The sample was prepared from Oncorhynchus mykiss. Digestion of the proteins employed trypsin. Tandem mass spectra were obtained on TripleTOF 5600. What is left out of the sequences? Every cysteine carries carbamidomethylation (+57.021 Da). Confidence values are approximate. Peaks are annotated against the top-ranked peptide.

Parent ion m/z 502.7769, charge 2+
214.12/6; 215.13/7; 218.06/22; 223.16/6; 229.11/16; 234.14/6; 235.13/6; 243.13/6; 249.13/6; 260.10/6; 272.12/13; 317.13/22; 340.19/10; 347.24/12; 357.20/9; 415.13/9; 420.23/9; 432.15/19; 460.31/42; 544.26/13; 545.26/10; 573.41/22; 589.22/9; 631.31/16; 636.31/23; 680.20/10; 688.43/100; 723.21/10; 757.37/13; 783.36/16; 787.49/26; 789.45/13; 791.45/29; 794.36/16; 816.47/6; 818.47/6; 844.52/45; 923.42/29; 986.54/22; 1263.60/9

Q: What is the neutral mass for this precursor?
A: 1003.539 Da, which is the difference m/z − 1.00728 multiplied by 2.

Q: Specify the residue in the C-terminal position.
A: Residue: lysine (K).

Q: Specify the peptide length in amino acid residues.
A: 9 residues.

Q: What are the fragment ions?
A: [(460.31, "y4"), (573.41, "y5"), (688.43, "y6"), (787.49, "y7"), (844.52, "y8"), (218.06, "b2"), (317.13, "b3"), (432.15, "b4")]

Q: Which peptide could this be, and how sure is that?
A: CGVDILSLK 0.99